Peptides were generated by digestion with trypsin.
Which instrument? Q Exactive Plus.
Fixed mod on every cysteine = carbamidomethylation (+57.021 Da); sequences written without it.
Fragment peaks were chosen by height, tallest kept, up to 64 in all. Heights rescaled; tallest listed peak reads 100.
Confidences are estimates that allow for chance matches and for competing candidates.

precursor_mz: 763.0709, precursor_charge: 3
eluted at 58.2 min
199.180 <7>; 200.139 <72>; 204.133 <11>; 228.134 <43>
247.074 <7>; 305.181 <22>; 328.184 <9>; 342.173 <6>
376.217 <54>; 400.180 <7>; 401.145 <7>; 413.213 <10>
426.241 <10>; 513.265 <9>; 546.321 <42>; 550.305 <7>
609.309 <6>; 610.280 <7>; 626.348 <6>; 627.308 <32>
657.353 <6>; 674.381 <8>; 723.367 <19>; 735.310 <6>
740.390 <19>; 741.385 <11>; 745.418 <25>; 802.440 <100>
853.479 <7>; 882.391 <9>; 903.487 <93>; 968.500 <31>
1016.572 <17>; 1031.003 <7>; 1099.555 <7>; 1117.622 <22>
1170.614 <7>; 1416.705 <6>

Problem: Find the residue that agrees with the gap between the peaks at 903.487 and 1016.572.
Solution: The gap amounts to 113.085; the matching residue is leucine or isoleucine (L/I) at residue mass 113.084.

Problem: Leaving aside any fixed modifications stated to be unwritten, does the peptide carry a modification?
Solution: No, there is none to report.

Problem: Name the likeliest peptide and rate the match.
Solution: NLNADVIIDMATLTGAQGIATGK (0.99)

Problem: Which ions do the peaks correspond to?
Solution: 802.440 = y9, 903.487 = y10, 200.139 = a2, 376.217 = y4, 228.134 = b2, 546.321 = y6, 627.308 = b6, 968.500 = b9, 745.418 = y8, 1117.622 = y12, 305.181 = y3, 740.390 = b7, 723.367 = b7-NH3, 1016.572 = y11, 204.133 = y2, 413.213 = b4, 328.184 = int(DVI), 674.381 = y7, 853.479 = b8, 247.074 = int(DM), 550.305 = y12-H2O++, 610.280 = b6-NH3, 400.180 = int(NADV), 657.353 = y7-NH3, 1416.705 = y15-H2O, 342.173 = b3

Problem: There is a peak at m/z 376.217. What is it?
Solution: m/z 376.217 is labelled y4, which refers to the last 4 residues (ATGK), charge 1+.

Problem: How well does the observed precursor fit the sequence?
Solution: +0.8 ppm, based on a calculated m/z of 763.0703.

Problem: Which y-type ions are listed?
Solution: y2, y3, y4, y6, y7, y8, y9, y10, y11 and y12.

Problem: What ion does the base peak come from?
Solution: m/z 802.440: y9, the last 9 residues (GAQGIATGK), charge 1+.